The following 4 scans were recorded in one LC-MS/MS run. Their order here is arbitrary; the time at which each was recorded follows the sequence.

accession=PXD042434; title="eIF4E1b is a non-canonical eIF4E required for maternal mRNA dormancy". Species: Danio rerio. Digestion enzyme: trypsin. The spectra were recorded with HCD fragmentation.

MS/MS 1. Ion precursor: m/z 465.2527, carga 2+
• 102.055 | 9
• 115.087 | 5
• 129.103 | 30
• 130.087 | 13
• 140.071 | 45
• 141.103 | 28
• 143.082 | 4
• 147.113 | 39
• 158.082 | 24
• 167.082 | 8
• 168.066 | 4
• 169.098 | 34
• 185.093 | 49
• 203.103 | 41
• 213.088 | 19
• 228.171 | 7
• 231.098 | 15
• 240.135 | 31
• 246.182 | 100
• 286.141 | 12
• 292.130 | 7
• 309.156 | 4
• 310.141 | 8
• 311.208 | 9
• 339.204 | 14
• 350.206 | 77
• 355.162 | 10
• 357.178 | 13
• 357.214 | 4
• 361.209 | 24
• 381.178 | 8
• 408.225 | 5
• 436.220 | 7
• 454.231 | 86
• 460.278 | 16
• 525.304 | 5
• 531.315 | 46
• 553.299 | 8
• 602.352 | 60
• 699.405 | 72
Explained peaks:
246.182,y2
454.231,internal PAAVD
350.206,y7²⁺
699.405,y7
602.352,y6
531.315,y5
203.103,a2
147.113,y1
169.098,internal PA
240.135,internal PAA
129.103,y1-H2O
141.103,internal PA-CO
361.209,y3
213.088,b2-H2O
460.278,y4
231.098,b2
339.204,internal PAAV
130.087,y1-NH3
357.178,internal AAVD
286.141,internal AVD
102.055,a1
310.141,b3-H2O
381.178,b4-H2O
553.299,internal PAAVDV
228.171,y2-H2O
115.087,internal AA-CO
143.082,internal AA
Call: ETPAAVDVK 0.99
Eluted at 25.6 min

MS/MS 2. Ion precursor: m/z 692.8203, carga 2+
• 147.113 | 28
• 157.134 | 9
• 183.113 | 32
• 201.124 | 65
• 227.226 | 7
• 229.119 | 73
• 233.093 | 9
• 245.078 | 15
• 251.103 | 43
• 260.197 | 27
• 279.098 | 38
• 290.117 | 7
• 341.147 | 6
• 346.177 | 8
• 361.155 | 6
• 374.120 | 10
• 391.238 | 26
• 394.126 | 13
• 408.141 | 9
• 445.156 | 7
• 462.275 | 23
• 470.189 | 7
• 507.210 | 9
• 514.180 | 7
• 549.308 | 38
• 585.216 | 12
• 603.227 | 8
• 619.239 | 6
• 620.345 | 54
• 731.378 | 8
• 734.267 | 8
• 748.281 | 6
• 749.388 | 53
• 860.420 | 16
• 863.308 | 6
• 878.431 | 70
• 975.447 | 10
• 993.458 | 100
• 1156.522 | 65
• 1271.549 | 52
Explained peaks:
993.458,y9
229.119,b2
878.431,y8
1156.522,y10
201.124,a2
620.345,y6
749.388,y7
1271.549,y11
251.103,internal DY-CO
279.098,internal DY
549.308,y5
147.113,y1
260.197,y2
391.238,y3
462.275,y4
860.420,y8-H2O
245.078,internal DE
394.126,internal DYD
374.120,internal DEE
975.447,y9-H2O
507.210,b4
408.141,internal YDE
731.378,y7-H2O
290.117,internal SAM
445.156,internal DEEA
361.155,internal ASAM
Call: LDYDEEASAMLK 0.99
Eluted at 77.0 min

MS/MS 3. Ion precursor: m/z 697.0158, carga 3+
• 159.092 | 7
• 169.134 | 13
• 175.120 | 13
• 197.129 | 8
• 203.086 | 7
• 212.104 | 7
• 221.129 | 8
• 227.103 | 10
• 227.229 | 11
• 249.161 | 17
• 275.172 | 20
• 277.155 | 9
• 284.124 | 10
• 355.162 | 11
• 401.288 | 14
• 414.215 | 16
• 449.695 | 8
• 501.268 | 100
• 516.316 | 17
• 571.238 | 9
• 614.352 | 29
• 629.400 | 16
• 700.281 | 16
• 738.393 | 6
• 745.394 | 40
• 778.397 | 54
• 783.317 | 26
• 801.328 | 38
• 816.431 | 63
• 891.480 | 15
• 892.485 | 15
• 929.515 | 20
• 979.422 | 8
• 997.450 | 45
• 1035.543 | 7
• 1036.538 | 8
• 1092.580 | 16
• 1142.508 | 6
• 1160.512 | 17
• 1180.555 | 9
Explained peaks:
501.268,y5
816.431,y8
997.450,b10
745.394,y7
801.328,b8
614.352,y6
783.317,b8-H2O
929.515,y9
275.172,y3
249.161,internal YL-CO
1160.512,b11
1092.580,y10
700.281,b7
169.134,internal PV-CO
355.162,internal PEGA
284.124,internal PEG
227.103,internal PE
571.238,b6
277.155,internal YL
197.129,internal PV
203.086,internal AM
1142.508,b11-H2O
Call: SPEEGAETPVYLAMLPEGAK 0.90
Eluted at 96.1 min

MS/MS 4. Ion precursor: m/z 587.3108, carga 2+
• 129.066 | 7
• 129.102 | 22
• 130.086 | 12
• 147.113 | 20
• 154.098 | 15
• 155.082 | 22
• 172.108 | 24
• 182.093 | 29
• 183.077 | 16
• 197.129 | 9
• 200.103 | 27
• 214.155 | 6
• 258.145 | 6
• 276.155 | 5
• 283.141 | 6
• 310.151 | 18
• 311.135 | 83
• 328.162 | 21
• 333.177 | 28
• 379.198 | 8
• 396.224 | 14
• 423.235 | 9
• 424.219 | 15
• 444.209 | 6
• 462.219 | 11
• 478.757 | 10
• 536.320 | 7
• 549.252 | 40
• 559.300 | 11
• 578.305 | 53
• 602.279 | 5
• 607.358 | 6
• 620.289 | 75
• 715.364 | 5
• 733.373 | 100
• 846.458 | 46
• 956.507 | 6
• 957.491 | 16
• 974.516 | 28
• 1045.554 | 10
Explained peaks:
733.373,y7
311.135,b3-NH3
620.289,y6
578.305,parent-H2O²⁺
846.458,y8
549.252,y5
182.093,b2-H2O
333.177,y3
974.516,y9
200.103,b2
172.108,a2
129.102,y1-H2O
328.162,b3
147.113,y1
310.151,b3-H2O
957.491,y9-NH3
183.077,b2-NH3
424.219,b4-NH3
130.086,y1-NH3
462.219,y4
1045.554,y10
478.757,y9-H2O²⁺
423.235,b4-H2O
536.320,b5-H2O
956.507,y9-H2O
444.209,y4-H2O
258.145,y2-H2O
607.358,b6-H2O
602.279,y6-H2O
715.364,y7-H2O
276.155,y2
Call: QAQILASEGEK 0.99
Eluted at 30.5 min